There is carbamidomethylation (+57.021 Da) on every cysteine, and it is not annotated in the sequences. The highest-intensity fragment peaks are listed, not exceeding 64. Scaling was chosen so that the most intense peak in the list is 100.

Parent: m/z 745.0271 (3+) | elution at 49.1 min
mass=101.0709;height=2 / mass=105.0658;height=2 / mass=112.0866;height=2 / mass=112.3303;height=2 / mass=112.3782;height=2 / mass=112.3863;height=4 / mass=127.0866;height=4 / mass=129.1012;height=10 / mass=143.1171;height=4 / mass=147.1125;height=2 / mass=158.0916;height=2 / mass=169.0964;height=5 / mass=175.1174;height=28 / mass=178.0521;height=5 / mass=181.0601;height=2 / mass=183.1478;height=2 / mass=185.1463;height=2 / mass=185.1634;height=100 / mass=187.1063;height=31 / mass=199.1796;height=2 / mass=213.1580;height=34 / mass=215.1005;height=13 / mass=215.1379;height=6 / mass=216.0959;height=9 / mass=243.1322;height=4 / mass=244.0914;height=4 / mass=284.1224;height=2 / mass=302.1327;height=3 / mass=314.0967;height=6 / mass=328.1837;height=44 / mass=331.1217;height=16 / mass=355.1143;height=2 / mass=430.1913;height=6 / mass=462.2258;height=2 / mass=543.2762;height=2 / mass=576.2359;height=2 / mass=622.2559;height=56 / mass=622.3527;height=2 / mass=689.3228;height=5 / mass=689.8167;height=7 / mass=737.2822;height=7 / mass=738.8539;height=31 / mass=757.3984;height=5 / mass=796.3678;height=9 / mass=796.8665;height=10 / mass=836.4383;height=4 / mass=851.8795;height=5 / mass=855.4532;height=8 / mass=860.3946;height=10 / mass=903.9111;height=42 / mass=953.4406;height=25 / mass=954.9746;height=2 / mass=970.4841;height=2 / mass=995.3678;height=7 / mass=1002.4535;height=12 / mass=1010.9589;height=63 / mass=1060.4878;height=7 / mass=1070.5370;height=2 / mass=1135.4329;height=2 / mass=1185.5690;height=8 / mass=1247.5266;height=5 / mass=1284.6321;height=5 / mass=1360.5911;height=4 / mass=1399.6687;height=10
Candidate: LVDVSQDVIIREEDCGTER
P(correct): 99%
Formula: C91H153N27O36S
Theoretical neutral mass: 2232.0692 Da
Error: -4.4 ppm
Protein match: DNA-directed RNA polymerase subunit beta' (rpoC, Q8CJT1)
Protein's organism: Streptomyces coelicolor
Measured neutral mass: 2232.059 Da
Stretches of unproven order: G16-E18
Peak assignments: 185.1634 a2, 1010.9589 y17(2+), 622.2559 y5, 328.1837 b3, 903.9111 y15(2+), 213.1580 b2, 738.8539 y12(2+), 187.1063 internal VS, 175.1174 y1, 953.4406 y16(2+), 331.1217 internal SQD, 215.1005 internal VD, 796.8665 y13(2+)+i, 860.3946 y14(2+), 216.0959 internal SQ, 796.3678 y13(2+), 995.3678 y8, 737.2822 y6, 1060.4878 y18(2+), 430.1913 internal DVSQ, 689.3228 y11(2+), 1247.5266 y10-17, 851.8795 y14-17(2+), 169.0964 internal VS-18, 244.0914 internal QD, 302.1327 internal DVS, 462.2258 y4, 158.0916 y1-17, 284.1224 internal DVS-18, 576.2359 y9(2+), 112.0866 immonium R-17, 101.0709 immonium Q

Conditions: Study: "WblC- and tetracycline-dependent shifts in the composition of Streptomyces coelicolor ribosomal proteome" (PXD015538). The sample was sourced from Streptomyces coelicolor A3(2). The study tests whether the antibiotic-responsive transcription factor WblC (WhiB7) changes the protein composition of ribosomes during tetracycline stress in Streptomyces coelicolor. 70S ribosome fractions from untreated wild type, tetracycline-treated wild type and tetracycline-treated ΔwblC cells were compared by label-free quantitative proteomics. Experimental condition: strain: A3(2); material: 70S ribosome fraction; genotype: wblC deletion mutant; treatment: tetracycline; dose: 0.25 µg/ml; time: 2 h. Proteolysis was carried out with trypsin. Tandem mass spectra were obtained on Q Exactive by means of HCD fragmentation.